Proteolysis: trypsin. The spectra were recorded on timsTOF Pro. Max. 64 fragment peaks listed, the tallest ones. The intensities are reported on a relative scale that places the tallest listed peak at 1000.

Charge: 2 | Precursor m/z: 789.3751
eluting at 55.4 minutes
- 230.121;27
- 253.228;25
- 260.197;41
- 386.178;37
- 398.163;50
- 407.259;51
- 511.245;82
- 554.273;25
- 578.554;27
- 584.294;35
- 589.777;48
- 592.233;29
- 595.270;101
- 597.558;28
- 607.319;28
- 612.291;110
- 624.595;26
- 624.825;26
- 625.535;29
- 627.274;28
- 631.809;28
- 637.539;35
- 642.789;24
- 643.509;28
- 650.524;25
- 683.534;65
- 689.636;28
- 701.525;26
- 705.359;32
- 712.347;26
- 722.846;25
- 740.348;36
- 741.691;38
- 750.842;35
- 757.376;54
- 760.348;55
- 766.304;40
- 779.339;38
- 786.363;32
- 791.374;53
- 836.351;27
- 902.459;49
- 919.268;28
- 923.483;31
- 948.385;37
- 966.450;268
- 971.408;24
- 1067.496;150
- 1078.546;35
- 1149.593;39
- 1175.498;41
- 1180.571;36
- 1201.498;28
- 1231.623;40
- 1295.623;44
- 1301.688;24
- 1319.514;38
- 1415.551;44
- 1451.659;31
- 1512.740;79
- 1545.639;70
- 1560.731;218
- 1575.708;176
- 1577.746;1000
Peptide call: PGQDLTPM[Oxidation]DAEFLK
Confidence: 0.99
Modified residues: oxidation on M8; Elemental formula: C69H108N16O24S; Matched intensity: 26%; Bond coverage: 8 of 13; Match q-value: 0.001; Measured neutral mass: 1576.736 Da
What each peak is:
y2	260.197
b4	398.163
y3	407.259
b5	511.245
a6	584.294
b6-NH3	595.270
b6	612.291
y12(2+)	712.347
parent-CH4SO(2+)	757.376
y8	966.450
b9	971.408
y9	1067.496
y10	1180.571
y11	1295.623